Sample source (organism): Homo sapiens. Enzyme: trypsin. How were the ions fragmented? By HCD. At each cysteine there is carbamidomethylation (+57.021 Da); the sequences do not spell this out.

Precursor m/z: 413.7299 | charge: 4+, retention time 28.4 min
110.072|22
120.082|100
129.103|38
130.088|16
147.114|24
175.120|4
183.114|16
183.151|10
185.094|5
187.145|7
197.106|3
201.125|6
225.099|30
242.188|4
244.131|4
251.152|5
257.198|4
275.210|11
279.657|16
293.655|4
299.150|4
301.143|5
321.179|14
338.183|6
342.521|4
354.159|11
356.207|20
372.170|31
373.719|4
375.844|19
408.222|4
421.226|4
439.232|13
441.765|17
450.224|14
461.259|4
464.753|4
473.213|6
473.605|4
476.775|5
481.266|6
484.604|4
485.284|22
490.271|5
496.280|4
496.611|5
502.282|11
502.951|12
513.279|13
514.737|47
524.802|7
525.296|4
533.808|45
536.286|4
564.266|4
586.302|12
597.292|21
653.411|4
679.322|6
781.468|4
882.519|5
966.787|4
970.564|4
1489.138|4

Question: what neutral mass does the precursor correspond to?
1650.890 Da, which is the difference m/z − 1.00728 multiplied by 4.

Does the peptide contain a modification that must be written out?
Nope.

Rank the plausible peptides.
{"FSHITPSTQQHLKK": 0.99}

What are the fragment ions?
- 120.082: Imm-F
- 533.808: y9++
- 129.103: y1-H2O+
- 372.170: b3+
- 225.099: SH internal
- 147.114: y1+
- 110.072: Imm-H
- 485.284: y8++
- 356.207: y9+++
- 441.765: y7++
- 130.088: y1-NH3+
- 439.232: SHIT internal
- 586.302: b5+
- 502.282: y13+++
- 354.159: b3-H2O+
- 275.210: y2+
- 524.802: y9-H2O++
- 338.183: SHI internal
- 679.322: PSTQQH internal
- 185.094: PS internal
- 251.152: HI internal
- 882.519: y7+
- 653.411: y5+
- 242.188: LK internal
- 525.296: y9-NH3++
- 293.655: b5++
- 257.198: y2-H2O+
- 781.468: y6+
- 197.106: SH-CO internal